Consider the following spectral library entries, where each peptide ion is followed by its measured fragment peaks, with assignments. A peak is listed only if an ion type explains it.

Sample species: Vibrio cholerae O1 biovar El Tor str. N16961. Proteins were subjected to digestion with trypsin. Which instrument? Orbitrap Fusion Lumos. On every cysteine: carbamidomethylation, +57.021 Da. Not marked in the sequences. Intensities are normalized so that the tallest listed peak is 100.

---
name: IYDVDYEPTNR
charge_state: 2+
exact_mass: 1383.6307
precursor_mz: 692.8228
peaks:
- [1271.556, 23, "y_10"]
- [1253.538, 2, "y_10-18"]
- [1108.492, 100, "y_9"]
- [1091.467, 5, "y_9-17"]
- [1090.475, 3, "y_9-18"]
- [993.464, 40, "y_8"]
- [976.436, 1, "y_8-17"]
- [894.396, 79, "y_7"]
- [877.371, 4, "y_7-17"]
- [779.368, 66, "y_6"]
- [761.357, 1, "y_6-18"]
- [616.306, 24, "y_5"]
- [606.279, 3, "b_5"]
- [599.284, 2, "y_5-17"]
- [598.296, 3, "y_5-18"]
- [507.207, 2, "internal-VDYE"]
- [493.192, 8, "internal-YDVD"]
- [491.250, 2, "b_4"]
- [487.263, 65, "y_4"]
- [470.237, 14, "y_4-17"]
- [469.253, 2, "y_4-18"]
- [463.256, 5, "a_4"]
- [408.140, 3, "internal-DYE"]
- [392.182, 51, "b_3"]
- [390.207, 2, "y_3"]
- [378.166, 4, "internal-YDV"]
- [330.130, 6, "internal-DVD"]
- [313.152, 1, "internal-PTN"]
- [293.113, 2, "internal-YE"]
- [289.163, 2, "y_2"]
- [279.098, 15, "internal-YD"]
- [277.155, 22, "b_2"]
- [272.135, 4, "y_2-17"]
- [251.102, 6, "internal-YD-28"]
- [249.160, 75, "a_2"]
- [215.103, 4, "internal-DV"]
- [187.108, 9, "internal-DV-28"]
- [175.119, 10, "y_1"]
- [158.092, 1, "y_1-17"]
- [136.076, 57, "immonium Y"]
Confidence in the match: 0.99

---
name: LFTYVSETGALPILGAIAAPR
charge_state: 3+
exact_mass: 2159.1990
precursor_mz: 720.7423
peaks:
- [1182.603, 12, "b_11"]
- [1164.591, 9, "b_11-18"]
- [1069.524, 17, "b_10"]
- [1051.512, 15, "b_10-18"]
- [998.498, 5, "b_9"]
- [978.611, 87, "y_10"]
- [923.453, 6, "b_8-18"]
- [881.560, 13, "y_9"]
- [768.476, 63, "y_8"]
- [655.390, 100, "y_7"]
- [624.338, 5, "b_5"]
- [606.330, 5, "b_5-18"]
- [598.369, 17, "y_6"]
- [527.333, 23, "y_5"]
- [489.809, 15, "y_10^2+"]
- [452.288, 5, "internal-PILGA"]
- [414.247, 31, "y_4"]
- [381.250, 5, "internal-PILG"]
- [362.208, 10, "b_3"]
- [344.201, 8, "b_3-18"]
- [343.207, 21, "y_3"]
- [324.228, 10, "internal-LPI"]
- [272.173, 11, "y_2"]
- [265.118, 4, "internal-TY"]
- [261.159, 14, "b_2"]
- [255.145, 10, "y_2-17"]
- [242.151, 8, "internal-GAL"]
- [233.166, 17, "a_2"]
- [211.144, 26, "internal-LP"]
- [185.129, 8, "internal-AL"]
- [183.149, 39, "internal-LP-28"]
- [175.119, 16, "y_1"]
- [171.113, 8, "internal-LG"]
- [157.133, 5, "internal-AL-28"]
- [143.118, 8, "internal-LG-28"]
- [136.076, 23, "immonium Y"]
- [120.081, 25, "immonium F"]
Confidence in the match: 0.99

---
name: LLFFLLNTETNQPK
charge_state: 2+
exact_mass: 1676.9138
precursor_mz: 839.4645
peaks:
- [1304.673, 28, "y_11"]
- [1157.614, 56, "y_10"]
- [1140.603, 21, "y_10-17"]
- [1044.533, 100, "y_9"]
- [1027.502, 27, "y_9-17"]
- [931.450, 80, "y_8"]
- [817.417, 35, "y_7"]
- [716.365, 19, "y_6"]
- [634.393, 17, "b_5"]
- [587.320, 15, "y_5"]
- [521.313, 21, "b_4"]
- [493.315, 16, "a_4"]
- [408.230, 51, "internal-LFF"]
- [374.245, 67, "b_3"]
- [244.165, 34, "y_2"]
- [227.175, 88, "b_2"]
- [199.181, 57, "a_2"]
- [147.113, 24, "y_1"]
- [129.102, 22, "y_1-18"]
- [120.081, 93, "immonium F"]
Confidence in the match: 0.99

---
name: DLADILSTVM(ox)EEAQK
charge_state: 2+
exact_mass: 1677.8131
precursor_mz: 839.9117
peaks:
- [1379.651, 7, "y_12"]
- [1264.635, 9, "y_11"]
- [1151.563, 38, "y_10"]
- [1087.563, 36, "y_10-64"]
- [1038.479, 57, "y_9"]
- [1021.469, 5, "y_9-17"]
- [974.482, 45, "y_9-64"]
- [951.443, 19, "y_8"]
- [887.446, 13, "y_8-64"]
- [850.392, 14, "y_7"]
- [786.401, 10, "y_7-64"]
- [751.333, 17, "y_6"]
- [687.331, 11, "y_6-64"]
- [641.347, 6, "b_6"]
- [604.297, 10, "y_5"]
- [586.283, 4, "y_5-18"]
- [528.268, 27, "b_5"]
- [510.256, 7, "b_5-18"]
- [500.274, 13, "a_5"]
- [477.166, 5, "internal-M(ox)EEA"]
- [475.254, 14, "y_4"]
- [457.232, 9, "y_4-18"]
- [415.182, 100, "b_4"]
- [413.239, 6, "internal-LADI"]
- [406.128, 6, "internal-M(ox)EE"]
- [397.172, 10, "b_4-18"]
- [346.209, 18, "y_3"]
- [342.202, 6, "internal-DIL"]
- [300.155, 41, "b_3"]
- [277.085, 5, "internal-M(ox)E"]
- [275.171, 9, "y_2"]
- [258.145, 8, "y_2-17"]
- [229.118, 91, "b_2"]
- [227.176, 9, "internal-IL"]
- [201.123, 93, "a_2"]
- [199.180, 9, "internal-IL-28"]
- [187.070, 4, "internal-AD"]
- [147.113, 12, "y_1"]
- [130.087, 4, "y_1-17"]
- [129.102, 9, "y_1-18"]
Confidence in the match: 0.99